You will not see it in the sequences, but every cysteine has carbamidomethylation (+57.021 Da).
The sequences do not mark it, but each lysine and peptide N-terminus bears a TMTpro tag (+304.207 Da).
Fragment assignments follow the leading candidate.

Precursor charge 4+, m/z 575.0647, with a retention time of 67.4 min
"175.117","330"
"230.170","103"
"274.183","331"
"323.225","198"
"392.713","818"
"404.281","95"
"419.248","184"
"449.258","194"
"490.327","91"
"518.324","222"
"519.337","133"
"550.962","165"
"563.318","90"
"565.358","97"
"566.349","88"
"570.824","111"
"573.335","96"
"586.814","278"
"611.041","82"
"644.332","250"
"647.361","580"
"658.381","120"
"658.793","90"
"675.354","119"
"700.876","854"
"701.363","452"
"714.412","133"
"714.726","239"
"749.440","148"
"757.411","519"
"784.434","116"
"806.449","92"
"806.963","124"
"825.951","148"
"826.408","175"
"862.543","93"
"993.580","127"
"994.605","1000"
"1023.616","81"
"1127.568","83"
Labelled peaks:
175.117 y1
274.183 y2
573.335 y5
586.814 y10²⁺
644.332 y11²⁺
700.876 y12²⁺
757.411 y13²⁺
825.951 y14²⁺
550.962 y14³⁺
419.248 b1
518.324 b2
647.361 b3
784.434 b4
392.713 b4²⁺
449.258 b5²⁺
563.318 b7²⁺
675.354 b15³⁺
993.580 b6-NH3
490.327 a2
Possible identities:
- NVEHIIDSLRNEGIEVR (50%)
- NVEHILDSLRNEGIEVR (50%)
The sequence fits with Ile and with Leu.
Measured neutral mass: 2296.230 Da

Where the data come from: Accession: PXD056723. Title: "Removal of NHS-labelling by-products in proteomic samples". Organisms in this study: Homo sapiens and Bos taurus. Recorded for this sample: strain: Expi293; material: cell line tryptic peptides; treatment: Tris quench. Digestion protease: trypsin. Instrument: Orbitrap Ascend (fragmentation by HCD).